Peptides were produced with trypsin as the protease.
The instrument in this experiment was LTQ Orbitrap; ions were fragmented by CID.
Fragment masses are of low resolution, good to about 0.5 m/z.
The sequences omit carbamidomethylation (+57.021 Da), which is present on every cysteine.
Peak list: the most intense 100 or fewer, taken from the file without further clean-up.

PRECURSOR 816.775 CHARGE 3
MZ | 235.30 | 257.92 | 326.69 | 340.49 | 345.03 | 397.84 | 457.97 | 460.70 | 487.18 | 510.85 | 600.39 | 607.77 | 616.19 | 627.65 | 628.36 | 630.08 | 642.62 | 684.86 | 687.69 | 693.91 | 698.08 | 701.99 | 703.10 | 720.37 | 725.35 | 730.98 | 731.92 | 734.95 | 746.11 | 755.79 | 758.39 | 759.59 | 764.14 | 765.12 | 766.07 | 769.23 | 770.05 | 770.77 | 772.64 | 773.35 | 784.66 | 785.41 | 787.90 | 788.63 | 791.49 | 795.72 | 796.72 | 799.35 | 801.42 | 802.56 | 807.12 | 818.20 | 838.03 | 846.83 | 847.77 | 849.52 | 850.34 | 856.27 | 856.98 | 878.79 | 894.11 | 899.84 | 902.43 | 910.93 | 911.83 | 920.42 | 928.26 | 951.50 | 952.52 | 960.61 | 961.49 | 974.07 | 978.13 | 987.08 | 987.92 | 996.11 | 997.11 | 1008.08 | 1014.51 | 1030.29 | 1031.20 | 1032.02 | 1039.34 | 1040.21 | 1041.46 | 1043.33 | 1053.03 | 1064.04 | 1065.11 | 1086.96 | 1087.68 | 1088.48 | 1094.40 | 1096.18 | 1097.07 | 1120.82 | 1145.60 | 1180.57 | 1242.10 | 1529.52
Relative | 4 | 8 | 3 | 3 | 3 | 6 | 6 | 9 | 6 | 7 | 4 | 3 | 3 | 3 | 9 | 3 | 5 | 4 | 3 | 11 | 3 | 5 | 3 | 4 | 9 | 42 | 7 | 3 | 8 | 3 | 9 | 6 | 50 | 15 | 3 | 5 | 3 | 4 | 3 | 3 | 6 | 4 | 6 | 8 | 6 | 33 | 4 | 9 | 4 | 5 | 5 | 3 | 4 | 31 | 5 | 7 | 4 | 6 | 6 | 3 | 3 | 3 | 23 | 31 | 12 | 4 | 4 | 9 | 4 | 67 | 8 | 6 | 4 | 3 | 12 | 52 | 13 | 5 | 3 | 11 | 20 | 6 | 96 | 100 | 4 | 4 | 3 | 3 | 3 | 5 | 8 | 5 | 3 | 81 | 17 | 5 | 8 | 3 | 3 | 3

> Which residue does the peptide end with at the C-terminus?
Asparagine, N.

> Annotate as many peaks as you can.
487.18,y4
849.52,y7
920.42,y8
460.70,y8++
746.11,y13++
846.83,y15++
910.93,y16++
960.61,y17++
996.11,y18++
1039.34,y19++
1096.18,y20++
730.98,y20+++
1145.60,y21++
764.14,y21+++
257.92,b3
628.36,b7
1030.29,b20++
951.50,y17-H2O++
850.34,y7 iso1

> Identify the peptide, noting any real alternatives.
SAVISAVQTTIEKSIAM[Oxidation]SKPKEN (confidence 99%)

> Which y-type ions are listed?
y4, y7, y8, y13, y15, y16, y17, y18, y19, y20 and y21.